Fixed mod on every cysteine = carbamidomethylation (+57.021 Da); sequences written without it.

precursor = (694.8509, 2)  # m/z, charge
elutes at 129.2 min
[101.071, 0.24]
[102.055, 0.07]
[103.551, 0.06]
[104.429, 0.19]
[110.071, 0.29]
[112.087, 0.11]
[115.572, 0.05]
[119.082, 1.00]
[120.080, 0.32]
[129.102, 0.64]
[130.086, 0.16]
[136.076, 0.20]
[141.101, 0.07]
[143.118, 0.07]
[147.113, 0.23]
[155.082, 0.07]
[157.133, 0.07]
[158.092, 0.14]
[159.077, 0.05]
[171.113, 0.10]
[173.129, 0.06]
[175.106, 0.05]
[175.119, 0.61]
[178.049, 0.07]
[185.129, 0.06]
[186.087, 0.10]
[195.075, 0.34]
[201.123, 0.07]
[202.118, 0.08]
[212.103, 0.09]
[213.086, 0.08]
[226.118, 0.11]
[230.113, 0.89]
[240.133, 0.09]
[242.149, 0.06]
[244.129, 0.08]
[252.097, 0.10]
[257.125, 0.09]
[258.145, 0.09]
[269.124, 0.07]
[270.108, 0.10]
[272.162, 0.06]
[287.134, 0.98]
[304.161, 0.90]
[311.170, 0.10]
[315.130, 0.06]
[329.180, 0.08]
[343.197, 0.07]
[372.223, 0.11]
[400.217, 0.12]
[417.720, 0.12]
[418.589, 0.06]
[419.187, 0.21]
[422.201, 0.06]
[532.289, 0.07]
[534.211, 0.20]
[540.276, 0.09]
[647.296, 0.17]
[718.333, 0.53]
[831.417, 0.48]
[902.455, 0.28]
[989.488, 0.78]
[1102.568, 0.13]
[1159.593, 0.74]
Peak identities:
| m/z | ion |
|---|---|
| 175.119 | y1 |
| 304.161 | y2 |
| 419.187 | y3 |
| 534.211 | y4 |
| 647.296 | y5 |
| 718.333 | y6 |
| 831.417 | y7 |
| 902.455 | y8 |
| 989.488 | y9 |
| 1102.568 | y10 |
| 1159.593 | y11 |
| 230.113 | b2 |
| 287.134 | b3 |
| 400.217 | b4 |
| 158.092 | y1-NH3 |
| 212.103 | b2-H2O |
| 213.086 | b2-NH3 |
| 269.124 | b3-H2O |
| 270.108 | b3-NH3 |
| 540.276 | b6-H2O |
| 202.118 | a2 |
| 372.223 | a4 |
| 143.118 | internal-GL-CO |
| 157.133 | internal-AI-CO |
| 159.077 | internal-SA |
| 171.113 | internal-GL |
| 173.129 | internal-LS-CO |
| 185.129 | internal-AI |
| 186.087 | internal-QG |
| 201.123 | internal-LS |
| 240.133 | internal-GLS-H2O |
| 258.145 | internal-GLS |
| 272.162 | internal-LSA |
| 329.180 | internal-GLSA |
| 343.197 | internal-SAIA |
| 101.071 | immonium Q |
| 102.055 | immonium E |
| 112.087 | immonium R-NH3 |
Candidates, best first: {"TQGLSAIAIDDER": 0.99}
Chemical formula: C57H97N17O23 | Calculated mass: 1387.6943 Da | Share of listed intensity explained: 66% | Backbone bonds with an ion: 11 of 12 | Protein: D-amino-acid transaminase (L490_5025, A0ABR4RG62) | Location: 135-147 | Measured neutral mass: 1387.687 Da | Order not shown by the fragments: T1-Q2

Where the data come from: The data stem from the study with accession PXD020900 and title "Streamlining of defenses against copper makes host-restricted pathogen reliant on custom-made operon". organism=Bordetella bronchiseptica. Sample details: material: cells; medium: Stainer-Scholte medium. The digesting enzyme was trypsin. Acquisition was done on Q Exactive.